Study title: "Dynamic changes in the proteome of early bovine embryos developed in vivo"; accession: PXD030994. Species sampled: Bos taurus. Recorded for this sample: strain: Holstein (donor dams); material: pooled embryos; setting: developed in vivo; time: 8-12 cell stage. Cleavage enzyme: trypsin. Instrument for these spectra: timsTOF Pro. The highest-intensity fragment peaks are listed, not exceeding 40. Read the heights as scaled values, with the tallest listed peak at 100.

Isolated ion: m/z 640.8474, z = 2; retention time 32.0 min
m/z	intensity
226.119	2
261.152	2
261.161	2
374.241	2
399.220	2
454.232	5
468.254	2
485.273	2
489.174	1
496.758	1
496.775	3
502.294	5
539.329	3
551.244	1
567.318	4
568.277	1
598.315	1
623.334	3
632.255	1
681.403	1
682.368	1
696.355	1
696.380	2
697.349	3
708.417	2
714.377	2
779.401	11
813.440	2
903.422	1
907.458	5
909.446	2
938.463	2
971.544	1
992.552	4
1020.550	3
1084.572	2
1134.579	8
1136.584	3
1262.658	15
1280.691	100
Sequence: PVDRVPDQLNK
Reliability: 99%
Other possibilities: n/a
Explained intensity: 77%; Protein's organism: Bos taurus; Measured neutral mass: 1279.680 Da; Termini: one end was not made by the enzyme; Residues whose order the peaks leave open: P1-V2, P6-D7
Annotated peaks: precursor 1280.69; b(7) 779.40; b(10) 1134.58; b(8) 907.46; y(4) 502.29; b(8)^2 454.23; a(9) 992.55; b(5) 567.32; b(9) 1020.55; y(6)-NH3 697.35; a(5) 539.33; b(4) 468.25; y(6) 714.38; y(2) 261.15; y(3) 374.24; y(9) 1084.57; y(7) 813.44; y(8)^2 485.27; y(6)-H2O 696.36